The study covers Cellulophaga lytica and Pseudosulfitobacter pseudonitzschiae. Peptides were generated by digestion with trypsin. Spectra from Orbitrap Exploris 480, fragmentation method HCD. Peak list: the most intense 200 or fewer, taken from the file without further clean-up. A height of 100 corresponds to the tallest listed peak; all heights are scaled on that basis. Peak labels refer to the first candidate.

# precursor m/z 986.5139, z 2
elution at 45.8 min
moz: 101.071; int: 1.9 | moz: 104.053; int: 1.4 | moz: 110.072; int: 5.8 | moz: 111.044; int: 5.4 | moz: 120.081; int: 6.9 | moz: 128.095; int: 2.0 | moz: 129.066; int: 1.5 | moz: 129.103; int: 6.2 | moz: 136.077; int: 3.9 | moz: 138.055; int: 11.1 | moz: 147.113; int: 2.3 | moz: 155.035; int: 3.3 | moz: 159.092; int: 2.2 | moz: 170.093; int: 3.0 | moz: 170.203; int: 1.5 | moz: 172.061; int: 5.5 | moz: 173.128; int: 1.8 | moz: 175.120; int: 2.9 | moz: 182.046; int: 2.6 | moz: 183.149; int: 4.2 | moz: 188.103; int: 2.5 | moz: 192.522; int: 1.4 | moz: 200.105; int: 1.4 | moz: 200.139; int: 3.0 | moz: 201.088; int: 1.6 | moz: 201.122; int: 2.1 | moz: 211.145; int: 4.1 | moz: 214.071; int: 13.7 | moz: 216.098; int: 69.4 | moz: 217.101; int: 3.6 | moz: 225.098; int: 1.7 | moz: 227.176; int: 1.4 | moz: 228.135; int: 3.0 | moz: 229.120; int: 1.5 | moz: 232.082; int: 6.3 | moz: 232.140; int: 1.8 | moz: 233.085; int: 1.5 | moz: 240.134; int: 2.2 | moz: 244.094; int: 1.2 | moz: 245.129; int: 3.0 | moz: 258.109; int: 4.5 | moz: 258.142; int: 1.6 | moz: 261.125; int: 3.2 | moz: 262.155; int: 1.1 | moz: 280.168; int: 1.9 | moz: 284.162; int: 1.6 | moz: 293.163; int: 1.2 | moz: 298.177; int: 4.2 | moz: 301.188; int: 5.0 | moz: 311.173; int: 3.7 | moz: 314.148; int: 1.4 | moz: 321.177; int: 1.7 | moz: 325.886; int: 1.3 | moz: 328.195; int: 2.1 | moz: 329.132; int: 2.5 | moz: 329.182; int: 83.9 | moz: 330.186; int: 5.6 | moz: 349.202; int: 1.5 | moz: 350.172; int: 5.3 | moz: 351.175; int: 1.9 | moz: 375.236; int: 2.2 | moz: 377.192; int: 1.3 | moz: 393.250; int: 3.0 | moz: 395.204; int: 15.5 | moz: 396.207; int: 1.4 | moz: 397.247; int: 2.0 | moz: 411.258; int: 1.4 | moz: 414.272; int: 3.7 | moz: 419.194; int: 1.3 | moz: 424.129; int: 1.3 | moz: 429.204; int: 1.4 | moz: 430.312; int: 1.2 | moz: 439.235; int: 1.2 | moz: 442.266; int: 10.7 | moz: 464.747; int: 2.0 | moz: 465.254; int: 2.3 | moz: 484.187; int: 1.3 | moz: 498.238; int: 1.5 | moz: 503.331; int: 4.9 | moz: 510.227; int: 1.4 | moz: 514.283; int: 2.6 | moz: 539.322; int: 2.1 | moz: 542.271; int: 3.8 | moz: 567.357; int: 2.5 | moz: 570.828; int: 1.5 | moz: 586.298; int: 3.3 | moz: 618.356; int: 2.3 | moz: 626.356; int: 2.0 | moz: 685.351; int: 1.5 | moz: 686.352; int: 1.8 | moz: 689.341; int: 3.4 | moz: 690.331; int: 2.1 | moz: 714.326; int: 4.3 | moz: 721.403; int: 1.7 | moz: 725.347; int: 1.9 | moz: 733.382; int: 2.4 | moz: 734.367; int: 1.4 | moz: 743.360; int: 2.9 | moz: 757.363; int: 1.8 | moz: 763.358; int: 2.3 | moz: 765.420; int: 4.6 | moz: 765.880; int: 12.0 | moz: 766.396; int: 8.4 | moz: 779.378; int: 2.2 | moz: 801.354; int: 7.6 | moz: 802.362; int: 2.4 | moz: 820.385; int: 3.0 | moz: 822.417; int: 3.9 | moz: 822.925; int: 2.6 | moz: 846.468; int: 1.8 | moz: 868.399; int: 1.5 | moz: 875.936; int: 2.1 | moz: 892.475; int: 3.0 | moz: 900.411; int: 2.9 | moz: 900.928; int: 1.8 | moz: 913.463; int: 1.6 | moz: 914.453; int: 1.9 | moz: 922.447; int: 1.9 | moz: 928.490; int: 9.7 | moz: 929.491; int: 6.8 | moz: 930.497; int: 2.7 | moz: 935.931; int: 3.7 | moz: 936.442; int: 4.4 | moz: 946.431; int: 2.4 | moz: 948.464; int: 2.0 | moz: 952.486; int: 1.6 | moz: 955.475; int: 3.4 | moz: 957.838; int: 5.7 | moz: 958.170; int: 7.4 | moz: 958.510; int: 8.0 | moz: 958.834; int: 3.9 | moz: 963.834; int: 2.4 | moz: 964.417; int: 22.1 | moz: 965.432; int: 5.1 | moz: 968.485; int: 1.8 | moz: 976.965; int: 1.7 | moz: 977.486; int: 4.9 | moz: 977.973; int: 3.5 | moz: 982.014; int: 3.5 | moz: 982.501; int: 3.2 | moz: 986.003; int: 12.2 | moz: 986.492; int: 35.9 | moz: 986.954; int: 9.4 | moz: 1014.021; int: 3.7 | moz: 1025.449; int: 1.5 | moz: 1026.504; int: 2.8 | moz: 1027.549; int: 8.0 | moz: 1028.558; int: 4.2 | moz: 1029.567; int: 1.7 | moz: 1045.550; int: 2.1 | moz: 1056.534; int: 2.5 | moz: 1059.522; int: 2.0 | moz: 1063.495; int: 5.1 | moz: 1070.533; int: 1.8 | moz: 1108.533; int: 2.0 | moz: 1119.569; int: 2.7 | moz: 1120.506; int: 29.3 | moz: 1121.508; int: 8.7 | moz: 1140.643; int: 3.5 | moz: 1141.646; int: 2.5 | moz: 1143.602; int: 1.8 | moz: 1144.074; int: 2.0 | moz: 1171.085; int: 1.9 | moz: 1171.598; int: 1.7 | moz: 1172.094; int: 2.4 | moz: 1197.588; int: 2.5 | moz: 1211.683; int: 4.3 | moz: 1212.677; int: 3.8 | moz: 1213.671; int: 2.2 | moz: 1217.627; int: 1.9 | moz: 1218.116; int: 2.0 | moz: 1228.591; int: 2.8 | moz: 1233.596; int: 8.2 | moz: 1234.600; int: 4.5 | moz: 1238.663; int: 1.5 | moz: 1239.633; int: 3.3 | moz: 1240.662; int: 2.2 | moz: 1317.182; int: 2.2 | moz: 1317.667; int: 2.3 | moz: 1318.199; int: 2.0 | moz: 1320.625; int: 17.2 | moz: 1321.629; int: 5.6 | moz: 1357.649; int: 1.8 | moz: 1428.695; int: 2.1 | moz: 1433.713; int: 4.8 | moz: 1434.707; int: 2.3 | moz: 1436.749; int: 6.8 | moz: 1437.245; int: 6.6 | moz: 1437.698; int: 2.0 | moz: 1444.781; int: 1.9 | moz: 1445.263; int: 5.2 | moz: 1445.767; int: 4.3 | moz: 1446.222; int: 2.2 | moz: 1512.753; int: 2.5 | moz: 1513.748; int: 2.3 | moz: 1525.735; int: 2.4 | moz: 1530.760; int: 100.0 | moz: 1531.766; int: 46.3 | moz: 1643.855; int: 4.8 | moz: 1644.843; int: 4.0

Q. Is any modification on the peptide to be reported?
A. No reportable modification.

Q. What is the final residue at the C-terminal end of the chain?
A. Arginine, symbol R.

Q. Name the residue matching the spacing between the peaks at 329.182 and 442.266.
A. Gap 113.084: leucine or isoleucine (L/I), residue mass 113.084.

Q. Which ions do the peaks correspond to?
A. y14 at 1530.760, b3 at 329.182, b2 at 216.098, y14 isotope at 1531.766, y10 at 1120.506, y8 at 964.417, y12 at 1320.625, y3 at 395.204, y14^2 at 765.880, b4 at 442.266, y10 isotope at 1121.508, y11 at 1233.596, y7 at 801.354, immonium F at 120.081, y12 isotope at 1321.629, b3 isotope at 330.186, internal-VYS at 350.172, y9 at 1063.495, a3 at 301.188, y13 at 1433.713, y15 at 1643.855, y11 isotope at 1234.600, y6 at 714.326, internal-PLS at 298.177, internal-IP-CO at 183.149, internal-IP at 211.145, immonium Y at 136.077, b3-H2O at 311.173, a4 at 414.272, b2 isotope at 217.101, internal-NI-CO at 200.139, internal-NI at 228.135, y1 at 175.120, y14-H2O at 1512.753, a2 at 188.103, y7 isotope at 802.362, y13 isotope at 1434.707, y14-H2O isotope at 1513.748, internal-LS at 201.122, b5 at 539.322, internal-PLS-H2O at 280.168, internal-VYS isotope at 351.175, b14-H2O at 1444.781, y14-NH3^2 at 757.363, y2 at 232.140, internal-LS-CO at 173.128, internal-II at 227.176, y3 isotope at 396.207, internal-IPLS at 411.258, y4 at 510.227, y3-H2O at 377.192

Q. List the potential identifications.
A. {"TNIIPLSLGVYSGFDYGR": "99%"}

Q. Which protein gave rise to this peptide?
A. Metallophosphoesterase (Celly_1626, F0RAA6, Cellulophaga lytica), residues 1171 to 1188.

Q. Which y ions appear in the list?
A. y1, y2, y3, y4, y6, y7, y8, y9, y10, y11, y12, y13, y14 and y15.

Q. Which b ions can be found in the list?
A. b2, b3, b4 and b5.